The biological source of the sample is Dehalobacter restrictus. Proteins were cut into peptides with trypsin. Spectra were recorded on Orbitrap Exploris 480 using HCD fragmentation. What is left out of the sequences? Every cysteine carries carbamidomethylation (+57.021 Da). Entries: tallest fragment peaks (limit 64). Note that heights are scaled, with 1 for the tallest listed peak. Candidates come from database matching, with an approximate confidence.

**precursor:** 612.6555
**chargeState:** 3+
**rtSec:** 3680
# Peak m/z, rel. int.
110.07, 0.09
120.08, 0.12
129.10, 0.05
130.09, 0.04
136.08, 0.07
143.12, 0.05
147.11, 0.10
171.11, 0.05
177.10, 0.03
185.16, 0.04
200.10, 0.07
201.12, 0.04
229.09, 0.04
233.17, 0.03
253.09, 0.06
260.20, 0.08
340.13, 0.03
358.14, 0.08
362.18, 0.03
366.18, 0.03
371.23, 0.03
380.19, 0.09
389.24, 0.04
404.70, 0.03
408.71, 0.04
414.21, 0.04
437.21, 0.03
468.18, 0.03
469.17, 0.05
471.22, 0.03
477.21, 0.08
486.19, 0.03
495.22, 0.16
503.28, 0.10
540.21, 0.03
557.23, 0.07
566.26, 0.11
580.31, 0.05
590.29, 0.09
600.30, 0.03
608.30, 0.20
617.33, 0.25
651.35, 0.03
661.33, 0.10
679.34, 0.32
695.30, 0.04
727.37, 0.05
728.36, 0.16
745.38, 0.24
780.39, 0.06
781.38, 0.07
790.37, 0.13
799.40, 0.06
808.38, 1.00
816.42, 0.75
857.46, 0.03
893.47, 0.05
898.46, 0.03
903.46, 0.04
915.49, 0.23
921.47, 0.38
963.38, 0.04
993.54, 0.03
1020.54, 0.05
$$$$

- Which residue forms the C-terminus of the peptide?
  K = lysine.

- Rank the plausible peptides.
  ELHDLAEIVAQNNELK
Confidence: near certain

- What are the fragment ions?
  147.11 -> y1, 260.20 -> y2, 389.24 -> y3, 503.28 -> y4, 617.33 -> y5, 745.38 -> y6, 816.42 -> y7, 408.71 -> y7 2+, 915.49 -> y8, 380.19 -> b3, 495.22 -> b4, 608.30 -> b5, 679.34 -> b6, 808.38 -> b7, 404.70 -> b7 2+, 921.47 -> b8, 1020.54 -> b9, 129.10 -> y1-H2O, 130.09 -> y1-NH3, 371.23 -> y3-H2O, 600.30 -> y5-NH3, 727.37 -> y6-H2O, 728.36 -> y6-NH3, 799.40 -> y7-NH3, 898.46 -> y8-NH3, 362.18 -> b3-H2O, 477.21 -> b4-H2O, 590.29 -> b5-H2O, 661.33 -> b6-H2O, 790.37 -> b7-H2O, 903.46 -> b8-H2O, 580.31 -> a5, 651.35 -> a6, 780.39 -> a7, 893.47 -> a8, 143.12 -> int VA-CO, 171.11 -> int VA, 200.10 -> int AQ, 229.09 -> int NN, 253.09 -> int HD, 340.13 -> int NNE-H2O, 358.14 -> int NNE, 366.18 -> int LHD, 437.21 -> int HDLA, 471.22 -> int NNEL, 486.19 -> int QNNE, 110.07 -> imm H